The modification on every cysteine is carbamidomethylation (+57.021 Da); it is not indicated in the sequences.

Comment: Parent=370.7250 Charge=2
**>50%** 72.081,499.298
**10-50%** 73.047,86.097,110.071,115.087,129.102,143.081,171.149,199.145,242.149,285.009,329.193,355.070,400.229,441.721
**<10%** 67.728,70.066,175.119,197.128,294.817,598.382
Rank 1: AAVVAPGR
Confidence: high
Mods: none
Elemental formula: C32H57N11O9
Monoisotopic mass: 739.4341 Da
Mass error: +1.9 ppm
Share of listed intensity explained: 66%
Cleavages seen: 5 of 7
Source protein: alcohol dehydrogenase (adhP, Q88G86)
Peaks accounted for:
- imm(P), 70.066
- imm(V), 72.081
- a2, 115.087
- b2, 143.081
- int(VV-CO), 171.149
- y1, 175.119
- int(VV), 199.145
- b3, 242.149
- y3, 329.193
- y4, 400.229
- y5, 499.298

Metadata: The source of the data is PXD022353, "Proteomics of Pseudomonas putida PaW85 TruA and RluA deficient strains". This one is from Pseudomonas putida KT2440. Experimental condition: strain: PaW85 (KT2440 isogenic); material: whole cells; genotype: wild type; medium: M9 glucose + casamino acids; time: mid-log phase. Peptides were produced with trypsin as the protease. Run on LTQ Orbitrap XL.